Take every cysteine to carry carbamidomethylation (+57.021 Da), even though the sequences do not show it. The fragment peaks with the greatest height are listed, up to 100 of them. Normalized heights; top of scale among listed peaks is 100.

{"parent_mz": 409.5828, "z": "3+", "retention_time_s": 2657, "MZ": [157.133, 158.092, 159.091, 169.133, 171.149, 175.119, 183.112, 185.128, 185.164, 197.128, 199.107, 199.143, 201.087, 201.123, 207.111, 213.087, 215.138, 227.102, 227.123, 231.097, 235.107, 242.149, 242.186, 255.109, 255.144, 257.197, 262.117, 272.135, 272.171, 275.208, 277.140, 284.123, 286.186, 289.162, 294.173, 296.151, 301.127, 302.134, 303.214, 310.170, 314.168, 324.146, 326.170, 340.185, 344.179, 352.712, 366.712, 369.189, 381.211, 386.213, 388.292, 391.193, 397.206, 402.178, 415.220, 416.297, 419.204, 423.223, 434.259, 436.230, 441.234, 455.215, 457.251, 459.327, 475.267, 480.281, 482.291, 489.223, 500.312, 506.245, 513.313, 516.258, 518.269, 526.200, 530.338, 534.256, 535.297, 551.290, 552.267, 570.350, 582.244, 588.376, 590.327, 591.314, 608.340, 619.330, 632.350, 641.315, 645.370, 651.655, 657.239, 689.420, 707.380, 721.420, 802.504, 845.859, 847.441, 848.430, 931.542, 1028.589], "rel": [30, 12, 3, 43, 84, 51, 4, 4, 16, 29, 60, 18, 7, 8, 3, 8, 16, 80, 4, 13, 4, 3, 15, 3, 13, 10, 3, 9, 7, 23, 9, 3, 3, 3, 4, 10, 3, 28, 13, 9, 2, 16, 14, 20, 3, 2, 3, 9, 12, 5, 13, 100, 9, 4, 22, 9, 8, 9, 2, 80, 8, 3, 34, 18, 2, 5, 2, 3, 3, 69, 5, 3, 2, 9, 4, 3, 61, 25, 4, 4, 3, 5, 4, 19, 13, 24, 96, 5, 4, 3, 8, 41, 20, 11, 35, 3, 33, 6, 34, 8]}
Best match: VVPELTEALKK
Certainty: 99%
Other candidates: none close
Modifications: none
Chemical formula: C56H99N13O17
Calculated mass: 1225.7282 Da
Share of listed intensity explained: 18%
Bonds covered: 8 of 10
Observed mass: 1225.727 Da
Ions assigned: 171.149 a2, 199.143 b2, 257.197 y2-H2O, 275.208 y2, 388.292 y3, 459.327 y4, 570.350 y5-H2O, 588.376 y5, 689.420 y6, 802.504 y7, 931.542 y8, 1028.589 y9

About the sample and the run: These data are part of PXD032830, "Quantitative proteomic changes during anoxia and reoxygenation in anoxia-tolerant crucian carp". The sample: organism: Carassius carassius. Proteins were cut into peptides with trypsin. Note that the instrument was Q Exactive.